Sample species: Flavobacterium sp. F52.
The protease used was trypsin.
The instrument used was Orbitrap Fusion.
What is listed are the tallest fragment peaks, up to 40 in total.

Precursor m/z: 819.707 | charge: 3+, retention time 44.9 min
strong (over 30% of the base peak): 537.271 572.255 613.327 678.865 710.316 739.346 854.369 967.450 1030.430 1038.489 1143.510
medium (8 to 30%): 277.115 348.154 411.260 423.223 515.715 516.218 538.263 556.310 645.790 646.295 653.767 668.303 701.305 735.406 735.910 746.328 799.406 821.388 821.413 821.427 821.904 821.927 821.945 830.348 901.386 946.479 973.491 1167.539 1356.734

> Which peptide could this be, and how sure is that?
VMDHFAEAELFEALDAMNFEK
Est. probability: 0.99

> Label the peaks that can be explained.
423.223 y3
537.271 y4
668.303 y5
739.346 y6
854.369 y7
967.450 y8
1038.489 y9
1167.539 y10
701.305 b6
830.348 b7
901.386 b8
1030.430 b9
515.715 b9 2+
1143.510 b10
572.255 b10 2+
645.790 b11 2+
710.316 b12 2+
348.154 internal FAE
516.218 b9 2+ isotope

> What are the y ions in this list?
y3, y4, y5, y6, y7, y8, y9 and y10.

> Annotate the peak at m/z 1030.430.
Assignment for m/z 1030.430: b9, i.e. the first 9 residues (VMDHFAEAE), charge 1+.